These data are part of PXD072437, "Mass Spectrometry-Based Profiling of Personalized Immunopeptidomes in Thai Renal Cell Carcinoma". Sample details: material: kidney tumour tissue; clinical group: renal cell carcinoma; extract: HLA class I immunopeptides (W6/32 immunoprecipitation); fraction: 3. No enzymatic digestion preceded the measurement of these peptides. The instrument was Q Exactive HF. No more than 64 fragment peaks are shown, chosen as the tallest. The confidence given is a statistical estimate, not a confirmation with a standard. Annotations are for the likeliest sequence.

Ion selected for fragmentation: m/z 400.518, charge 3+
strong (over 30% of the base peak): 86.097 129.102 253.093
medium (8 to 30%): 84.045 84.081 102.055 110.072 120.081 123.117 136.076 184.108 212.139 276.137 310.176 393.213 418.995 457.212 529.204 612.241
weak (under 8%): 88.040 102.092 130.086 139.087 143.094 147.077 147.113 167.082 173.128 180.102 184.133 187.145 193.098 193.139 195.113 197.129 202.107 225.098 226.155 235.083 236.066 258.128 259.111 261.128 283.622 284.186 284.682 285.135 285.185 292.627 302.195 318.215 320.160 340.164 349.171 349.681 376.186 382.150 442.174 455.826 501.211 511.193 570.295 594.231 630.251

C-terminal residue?
Tyrosine [Y].

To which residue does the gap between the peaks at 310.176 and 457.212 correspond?
Subtraction gives 147.036, which matches the residue mass of methionine (M) with oxidation (147.035).

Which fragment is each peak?
310.176 (y2 +KY); 457.212 (y3 +M[+15.9949]); 570.295 (y4 +I); 253.093 (b2 +DH); 529.204 (b4 +FE); 630.251 (b5 +T); 147.077 (y2-NH3²⁺); 393.213 (y3-CH4SO); 235.083 (b2-H2O); 382.150 (b3-H2O); 511.193 (b4-H2O); 612.241 (b5-H2O); 88.040 (a1); 225.098 (a2); 501.211 (a4); 261.128 (internal-IM[+15.9949]); 276.137 (internal-M[+15.9949]K); 285.135 (internal-HF); 84.045 (immonium E-H2O); 84.081 (immonium K-NH3); 86.097 (immonium L/I); 102.055 (immonium E); 110.072 (immonium H); 120.081 (immonium F); 136.076 (immonium Y)

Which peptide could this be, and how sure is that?
DHFETIM[+15.9949]KY
Probability: 99%

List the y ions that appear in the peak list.
y2, y3 and y4.

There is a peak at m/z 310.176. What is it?
The signal at m/z 310.176 corresponds to y2, namely the last 2 residues (KY), charge 1+.